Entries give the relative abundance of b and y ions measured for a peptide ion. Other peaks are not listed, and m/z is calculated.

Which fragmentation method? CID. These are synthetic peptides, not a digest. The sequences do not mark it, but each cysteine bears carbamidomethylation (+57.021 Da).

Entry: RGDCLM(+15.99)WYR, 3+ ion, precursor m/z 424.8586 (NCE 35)
165.082/1 b3(2+)|175.119/9 y1|214.130/1 b2|245.097/4 b4(2+)|262.634/7 y3(2+)|
301.639/21 b5(2+)|329.157/5 b3|336.152/29 y4(2+)|338.182/15 y2|375.157/100 b6(2+)|
392.694/13 y5(2+)|468.197/11 b7(2+)|472.710/2 y6(2+)|489.187/42 b4|524.262/86 y3|
530.223/1 y7(2+)|549.728/5 b8(2+)|558.734/1 y8(2+)|602.271/30 b5|671.297/50 y4|
749.307/10 b6|784.381/1 y5|935.386/1 b7

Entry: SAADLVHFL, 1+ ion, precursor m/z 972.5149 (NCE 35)
279.170/1 y2|345.140/1 b4|416.229/32 y3|458.225/3 b5|515.298/4 y4|
557.293/7 b6|628.382/5 y5|694.352/46 b7|743.409/3 y6|814.446/4 y7|
841.420/100 b8|885.483/1 y8

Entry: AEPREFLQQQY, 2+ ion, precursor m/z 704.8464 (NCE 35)
201.087/1 b2|292.145/6 b5(2+)|298.140/1 b3|310.140/6 y2|422.222/1 b7(2+)|
438.198/7 y3|454.241/4 b4|486.251/1 b8(2+)|550.280/9 b9(2+)|556.280/1 y8(2+)|
566.257/10 y4|583.283/6 b5|604.807/100 y9(2+)|614.309/71 b10(2+)|669.328/1 y10(2+)|
679.341/8 y5|730.352/12 b6|826.409/3 y6|843.436/29 b7|955.452/2 y7|
971.495/35 b8|1099.553/20 b9|1111.553/1 y8|1208.606/7 y9|1227.612/1 b10

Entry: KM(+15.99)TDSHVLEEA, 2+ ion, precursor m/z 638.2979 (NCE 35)
219.098/1 y2|276.138/1 b2|290.126/1 b5(2+)|348.140/1 y3|349.179/1 y6(2+)|
358.655/1 b6(2+)|377.185/1 b3|408.189/2 b7(2+)|450.209/1 y8(2+)|461.224/1 y4|
464.731/3 b8(2+)|492.212/4 b4|500.733/2 y9(2+)|529.253/14 b9(2+)|560.293/3 y5|
574.250/6 y10(2+)|593.774/100 b10(2+)|697.352/1 y6|716.303/2 b6|784.384/2 y7|
815.372/5 b7|899.411/1 y8|928.456/5 b8|1000.458/1 y9|1057.498/4 b9|
1147.494/6 y10|1186.541/1 b10

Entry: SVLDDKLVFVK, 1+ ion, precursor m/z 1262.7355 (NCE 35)
393.250/3 y3|415.219/2 b4|492.318/5 y4|530.246/7 b5|605.402/14 y5|
658.341/18 b6|733.497/34 y6|771.425/53 b7|848.524/25 y7|870.493/77 b8|
963.551/5 y8|1017.562/50 b9|1076.635/6 y9|1116.630/100 b10|1175.703/1 y10

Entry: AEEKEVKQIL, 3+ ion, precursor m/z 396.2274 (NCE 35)
132.102/8 y1|201.087/9 b2|229.616/1 b4(2+)|245.186/1 y2|251.173/1 y4(2+)|
330.130/3 b3|343.671/28 b6(2+)|373.245/1 y3|407.719/1 b7(2+)|429.276/2 y7(2+)|
458.225/1 b4|471.748/4 b8(2+)|501.340/4 y4|528.290/100 b9(2+)|558.319/10 y9(2+)|
587.267/2 b5|600.408/1 y5|686.336/14 b6|729.451/1 y6|814.430/1 b7|
857.545/1 y7|942.489/1 b8|986.588/1 y8

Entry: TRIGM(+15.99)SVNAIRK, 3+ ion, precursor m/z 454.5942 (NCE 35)
147.113/1 y1|152.111/1 y2(2+)|186.124/1 b3(2+)|208.653/1 y3(2+)|214.634/1 b4(2+)|
244.171/3 y4(2+)|258.156/6 b2|288.152/3 b5(2+)|301.193/13 y5(2+)|303.214/2 y2|
331.668/8 b6(2+)|350.727/4 y6(2+)|371.240/2 b3|381.202/5 b7(2+)|394.243/4 y7(2+)|
416.298/14 y3|428.262/3 b4|438.224/4 b8(2+)|467.761/1 y8(2+)|473.742/9 b9(2+)|
487.335/18 y4|496.271/1 y9(2+)|530.284/1 b10(2+)|552.813/5 y10(2+)|575.297/11 b5|
601.378/100 y5|608.335/14 b11(2+)|630.864/1 y11(2+)|662.329/22 b6|700.446/2 y6|
761.397/8 b7|787.478/1 y7|875.440/1 b8|946.477/1 b9|1059.562/1 b10

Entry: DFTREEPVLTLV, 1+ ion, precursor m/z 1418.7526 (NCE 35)
445.302/1 y4|520.251/2 b4|544.370/1 y5|641.423/2 y6|649.294/5 b5|
770.466/1 y7|778.337/23 b6|875.389/1 b7|899.508/1 y8|974.458/2 b8|
1055.609/3 y9|1087.542/3 b9|1156.657/6 y10|1188.589/3 b10|1301.674/10 b11|
1303.726/100 y11

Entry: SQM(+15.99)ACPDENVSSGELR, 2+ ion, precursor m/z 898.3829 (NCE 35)
288.203/1 y2|363.133/3 b3|417.246/2 y3|431.225/1 y8(2+)|434.170/4 b4|
474.267/5 y4|553.260/1 y10(2+)|561.299/11 y5|594.201/22 b5|648.331/29 y6|
681.801/3 y12(2+)|717.320/1 y13(2+)|747.400/6 y7|790.838/22 y14(2+)|806.281/19 b7|
854.867/2 y15(2+)|861.442/14 y8|935.323/5 b8|990.485/8 y9|1049.366/3 b9|
1105.512/2 y10|1148.435/13 b10|1202.565/100 y11|1235.467/2 b11|1322.499/2 b12|
1362.595/22 y12|1379.520/1 b13|1433.633/10 y13|1508.563/3 b14|1580.668/1 y14|
1621.647/3 b15

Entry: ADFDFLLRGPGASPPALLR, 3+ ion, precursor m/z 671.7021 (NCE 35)
201.147/1 y3(2+)|285.192/3 y5(2+)|288.203/2 y2|333.719/44 y6(2+)|334.140/44 b3|
377.235/9 y7(2+)|401.287/2 y3|441.264/1 y9(2+)|449.167/10 b4|472.324/4 y4|
489.756/28 b8(2+)|489.790/28 y10(2+)|518.267/72 b9(2+)|518.301/72 y11(2+)|566.793/6 b10(2+)|
569.377/23 y5|595.304/14 b11(2+)|596.235/94 b5|596.352/94 y12(2+)|630.822/79 b12(2+)|
652.893/100 y13(2+)|666.430/91 y6|674.338/1 b13(2+)|709.319/91 b6|709.436/91 y14(2+)|
722.865/8 b14(2+)|753.462/53 y7|771.391/1 b15(2+)|782.970/41 y15(2+)|806.910/3 b16(2+)|
822.403/22 b7|824.499/10 y8|840.483/38 y16(2+)|863.452/6 b17(2+)|881.520/6 y9|
978.504/49 b8|978.573/49 y10|1035.526/20 b9|1035.595/20 y11|1189.600/2 b11|
1191.696/1 y12|1260.637/4 b12|1347.669/11 b13|1541.775/1 b15

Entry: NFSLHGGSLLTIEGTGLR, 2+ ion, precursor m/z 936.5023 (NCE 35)
262.119/1 b2|288.203/1 y2|345.224/2 y3|349.151/1 b3|446.272/1 y4|
457.230/1 b9(2+)|462.235/1 b4|480.280/1 y9(2+)|503.294/14 y5|536.822/2 y10(2+)|
564.296/1 b11(2+)|580.338/1 y11(2+)|599.294/16 b5|608.848/1 y12(2+)|632.336/16 y6|
637.359/1 y13(2+)|656.315/7 b6|685.359/1 b13(2+)|705.889/42 y14(2+)|713.337/4 b7|
745.420/13 y7|762.431/8 y15(2+)|764.394/1 b15(2+)|792.904/1 b16(2+)|800.369/8 b8|
805.947/17 y16(2+)|846.468/28 y8|849.446/1 b17(2+)|879.481/7 y17(2+)|913.453/10 b9|
959.552/22 y9|1026.537/16 b10|1072.636/14 y10|1127.584/5 b11|1159.668/12 y11|
1216.690/27 y12|1240.668/6 b12|1273.711/100 y13|1369.711/13 b13|1410.770/43 y14|
1426.733/1 b14|1523.854/4 y15|1527.780/2 b15|1584.802/1 b16|1610.886/3 y16|
1697.886/3 b17

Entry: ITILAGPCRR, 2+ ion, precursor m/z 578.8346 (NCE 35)
175.119/8 y1|215.139/6 b2|323.166/5 y5(2+)|328.223/8 b3|331.220/2 y2|
415.227/58 y7(2+)|441.307/4 b4|471.769/11 y8(2+)|491.251/1 y3|512.344/4 b5|
522.293/22 y9(2+)|569.366/100 b6|588.303/7 y4|645.325/11 y5|666.419/1 b7|
716.362/10 y6|826.449/1 b8|829.446/4 y7|942.530/1 y8|982.550/14 b9|
1043.578/1 y9

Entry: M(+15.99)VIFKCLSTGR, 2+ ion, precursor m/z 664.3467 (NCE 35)
232.140/4 y2|247.111/16 b2|267.156/1 y5(2+)|318.183/1 b5(2+)|333.188/8 y3|
347.171/4 y6(2+)|360.195/45 b3|398.198/1 b6(2+)|411.219/12 y7(2+)|420.220/28 y4|
484.753/23 y8(2+)|498.256/5 b8(2+)|507.264/7 b4|533.304/33 y5|541.295/57 y9(2+)|
548.780/2 b9(2+)|577.291/4 b10(2+)|590.829/8 y10(2+)|693.335/73 y6|795.389/7 b6|
821.430/46 y7|908.473/7 b7|968.498/100 y8|995.505/4 b8|1081.582/42 y9|
1096.553/3 b9|1153.574/6 b10|1180.651/6 y10